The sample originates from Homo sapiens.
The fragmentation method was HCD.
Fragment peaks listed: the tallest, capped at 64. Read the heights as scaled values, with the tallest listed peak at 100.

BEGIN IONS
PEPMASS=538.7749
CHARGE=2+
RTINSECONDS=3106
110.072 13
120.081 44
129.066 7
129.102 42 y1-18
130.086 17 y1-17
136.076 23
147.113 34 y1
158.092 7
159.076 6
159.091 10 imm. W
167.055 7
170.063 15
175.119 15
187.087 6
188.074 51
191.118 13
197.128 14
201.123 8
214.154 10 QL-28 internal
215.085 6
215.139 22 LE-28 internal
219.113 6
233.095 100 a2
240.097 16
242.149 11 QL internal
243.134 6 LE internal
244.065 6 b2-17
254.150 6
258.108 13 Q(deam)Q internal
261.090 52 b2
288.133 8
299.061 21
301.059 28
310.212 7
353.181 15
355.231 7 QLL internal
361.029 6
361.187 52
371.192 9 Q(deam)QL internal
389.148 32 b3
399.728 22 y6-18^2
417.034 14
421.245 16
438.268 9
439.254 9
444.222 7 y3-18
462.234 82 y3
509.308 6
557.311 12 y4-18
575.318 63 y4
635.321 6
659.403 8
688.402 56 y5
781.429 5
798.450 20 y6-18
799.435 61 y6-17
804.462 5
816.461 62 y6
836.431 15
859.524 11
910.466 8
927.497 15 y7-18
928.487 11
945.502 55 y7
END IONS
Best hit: MQ(deam)QLLEWK [near certain, 99%]
Mods: deamidation on Q2
Monoisotopic mass: 1075.5372 Da
Matched intensity: 61%